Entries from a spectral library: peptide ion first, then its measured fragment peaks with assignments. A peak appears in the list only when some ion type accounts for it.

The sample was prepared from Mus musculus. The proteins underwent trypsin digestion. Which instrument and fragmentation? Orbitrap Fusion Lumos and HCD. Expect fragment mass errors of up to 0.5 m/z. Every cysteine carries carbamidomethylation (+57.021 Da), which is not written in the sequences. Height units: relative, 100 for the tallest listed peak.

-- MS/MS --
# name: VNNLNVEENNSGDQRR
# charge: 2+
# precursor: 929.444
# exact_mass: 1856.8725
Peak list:
175.2 = 21 = y1
442.2 = 16 = y3-NH3
459.2 = 33 = y3
473.8 = 22 = y8²⁺
538.2 = 16 = b5-NH3
574.3 = 20 = y4
765.3 = 68 = b7-H2O
766.4 = 37 = b7-H2O isotope
783.4 = 43 = b7
880.3 = 15 = y15²⁺
894.4 = 17 = b8-H2O
912.4 = 100 = b8
Confidence: confident, 98%

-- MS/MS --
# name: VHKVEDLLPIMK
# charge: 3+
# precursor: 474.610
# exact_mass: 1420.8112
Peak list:
110.1 = 21 = imm H
129.1 = 39 = y1-H2O
147.1 = 81 = y1
183.1 = 23 = b3²⁺
237.0 = 28 = b2 or b6³⁺
244.8 = 54 = y4²⁺
261.1 = 26 = y2-NH3
278.1 = 40 = y2
354.6 = 30 = b6²⁺
411.2 = 36 = b7²⁺
488.2 = 100 = y4
489.4 = 24 = y4 isotope
662.0 = 27 = y11²⁺
821.4 = 30 = b7
Confidence: confident, 99%